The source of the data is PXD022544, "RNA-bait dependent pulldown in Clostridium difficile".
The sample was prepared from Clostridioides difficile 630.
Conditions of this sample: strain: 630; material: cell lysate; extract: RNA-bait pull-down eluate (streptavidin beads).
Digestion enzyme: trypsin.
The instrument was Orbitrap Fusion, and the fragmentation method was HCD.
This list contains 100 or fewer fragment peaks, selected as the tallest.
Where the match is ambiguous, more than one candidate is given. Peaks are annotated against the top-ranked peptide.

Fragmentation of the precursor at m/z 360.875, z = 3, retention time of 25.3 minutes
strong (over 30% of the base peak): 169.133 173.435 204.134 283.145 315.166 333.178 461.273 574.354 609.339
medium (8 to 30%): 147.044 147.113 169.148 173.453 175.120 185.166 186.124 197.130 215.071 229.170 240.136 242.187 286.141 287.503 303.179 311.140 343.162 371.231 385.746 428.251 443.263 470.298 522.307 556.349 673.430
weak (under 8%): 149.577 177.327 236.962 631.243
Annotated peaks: 147.113 y1 +K; 204.134 y2 +G; 333.178 y3 +E; 461.273 y4 +K; 574.354 y5 +L; 673.430 y6 +V; 385.746 y7^2 +P; 311.140 b2 +YF; 186.124 y2-H2O; 315.166 y3-H2O; 443.263 y4-H2O; 556.349 y5-H2O; 283.145 a2; 169.133 int(PV-CO); 197.130 int(PV); 242.187 int(LK); 371.231 int(LKE); 428.251 int(LKEG); 470.298 int(VLKE)
ID: YFPVLKEGK - 99%
Molecular formula: C53H81N11O13 | Calculated monoisotopic mass: 1079.6015 Da | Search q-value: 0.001 | Protein match: Glycine--tRNA ligase beta subunit (glyS, Q182B8) | Location: 285-293 | Protein's organism: Clostridioides difficile | Observed mass: 1079.603 Da | Order not fixed by the main ion series: Y1-F2